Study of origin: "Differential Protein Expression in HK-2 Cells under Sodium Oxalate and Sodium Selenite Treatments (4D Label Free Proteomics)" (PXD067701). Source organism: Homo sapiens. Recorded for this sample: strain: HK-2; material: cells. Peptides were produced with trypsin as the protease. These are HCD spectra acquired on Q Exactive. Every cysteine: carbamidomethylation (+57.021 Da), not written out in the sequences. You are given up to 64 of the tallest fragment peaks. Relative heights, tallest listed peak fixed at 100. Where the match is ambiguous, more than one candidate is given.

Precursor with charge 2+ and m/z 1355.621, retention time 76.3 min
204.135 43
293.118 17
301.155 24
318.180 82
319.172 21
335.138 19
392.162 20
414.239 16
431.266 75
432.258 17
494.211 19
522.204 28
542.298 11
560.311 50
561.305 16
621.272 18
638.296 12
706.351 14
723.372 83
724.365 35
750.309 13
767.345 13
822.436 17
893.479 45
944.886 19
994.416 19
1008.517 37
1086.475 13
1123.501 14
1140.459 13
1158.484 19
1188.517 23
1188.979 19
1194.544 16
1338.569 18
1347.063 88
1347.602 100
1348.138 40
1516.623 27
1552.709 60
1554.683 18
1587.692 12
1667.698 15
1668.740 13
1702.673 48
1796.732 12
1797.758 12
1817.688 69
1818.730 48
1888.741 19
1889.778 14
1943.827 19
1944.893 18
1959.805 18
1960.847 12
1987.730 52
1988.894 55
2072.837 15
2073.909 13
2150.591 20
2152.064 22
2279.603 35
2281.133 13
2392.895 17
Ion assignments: y_2 +GK 204.135 | y_3 +N 318.180 | y_4 +L 431.266 | y_5 +E 560.311 | y_6 +Y 723.372 | y_7 +V 822.436 | y_8 +A 893.479 | y_9 +D 1008.517 | y_11 +AD 1194.544 | y_14 +SRD 1552.709 | y_17 +FED 1943.827 | y_19++ +VE 1086.475 | y_21++ +GF 1188.517 | b_3 +NGY 335.138 | b_4 +G 392.162 | b_6 +FV 638.296 | b_7 +E 767.345 | b_10 +FED 1158.484 | b_13 +SRD 1516.623 | b_14 +A 1587.692 | b_15 +D 1702.673 | b_17 +DA 1888.741 | b_17++ 944.886 | b_18++ +V 994.416 | b_20++ +YE 1140.459 | y_3-NH3 301.155 | y_4-NH3 414.239 | y_5-H2O 542.298 | y_6-NH3 706.351 | b_5-NH3 522.204 | b_6-NH3 621.272 | b_7-NH3 750.309 | precursor-NH3++ 1347.063
Peptide call: NGYGFVEFEDSRDADDAVYELNGK
Posterior probability: 99%
Mods: none | Elemental formula: C118H168N30O44 | Calculated monoisotopic mass: 2709.1831 Da | Matched intensity: 56% | Source protein: Serine/arginine-rich splicing factor 6 (SRSF6, Q13247) | Residues: 35-58 | Protein's organism: Homo sapiens